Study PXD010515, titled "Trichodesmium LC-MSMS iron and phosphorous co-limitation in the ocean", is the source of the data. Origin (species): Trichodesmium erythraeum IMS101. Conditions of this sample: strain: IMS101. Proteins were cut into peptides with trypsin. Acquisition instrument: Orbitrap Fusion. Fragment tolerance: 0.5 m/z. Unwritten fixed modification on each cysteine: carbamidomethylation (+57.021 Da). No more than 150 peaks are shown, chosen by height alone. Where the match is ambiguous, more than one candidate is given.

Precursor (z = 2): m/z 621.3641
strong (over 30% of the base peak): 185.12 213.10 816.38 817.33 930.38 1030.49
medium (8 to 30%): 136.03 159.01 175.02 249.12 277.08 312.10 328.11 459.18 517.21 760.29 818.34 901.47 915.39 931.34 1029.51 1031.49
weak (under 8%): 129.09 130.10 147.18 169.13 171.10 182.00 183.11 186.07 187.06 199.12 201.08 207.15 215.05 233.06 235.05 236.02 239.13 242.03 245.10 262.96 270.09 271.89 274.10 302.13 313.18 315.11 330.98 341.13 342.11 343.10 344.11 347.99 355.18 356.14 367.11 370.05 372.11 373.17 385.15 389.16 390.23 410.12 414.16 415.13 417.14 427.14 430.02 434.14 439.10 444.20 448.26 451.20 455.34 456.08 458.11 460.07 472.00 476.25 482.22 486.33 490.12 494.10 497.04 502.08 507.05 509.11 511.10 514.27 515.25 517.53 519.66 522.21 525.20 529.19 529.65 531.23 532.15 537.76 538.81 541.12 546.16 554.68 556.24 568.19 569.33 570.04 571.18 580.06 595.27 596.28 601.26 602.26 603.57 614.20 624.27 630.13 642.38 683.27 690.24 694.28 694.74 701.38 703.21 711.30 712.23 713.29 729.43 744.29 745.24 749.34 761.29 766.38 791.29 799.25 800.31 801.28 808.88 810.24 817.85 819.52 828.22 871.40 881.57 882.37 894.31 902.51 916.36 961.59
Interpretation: VLVLGGGEGATIR (prob. 0.99)
Chemical formula: C54H96N16O17 | Monoisotopic mass: 1240.7139 Da | Share of listed intensity explained: 30% | Backbone bonds with an ion: 7 of 12 | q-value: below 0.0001 | Protein match: Polyamine aminopropyltransferase (speE, Q117N7) | Residues: 86-98 | Taxon: Trichodesmium erythraeum | Observed mass: 1240.714 Da | Order not fixed by the main ion series: V1-L2, G6-E8, G9-A10, T11-I12
Identified fragments: {"817.33": "y9", "213.10": "b2", "930.38": "y10", "185.12": "a2", "1029.51": "y11", "931.34": "y10 13C", "175.02": "y1", "760.29": "y8", "312.10": "b3", "517.21": "y5", "389.16": "y3", "482.22": "b5", "761.29": "y8 13C"}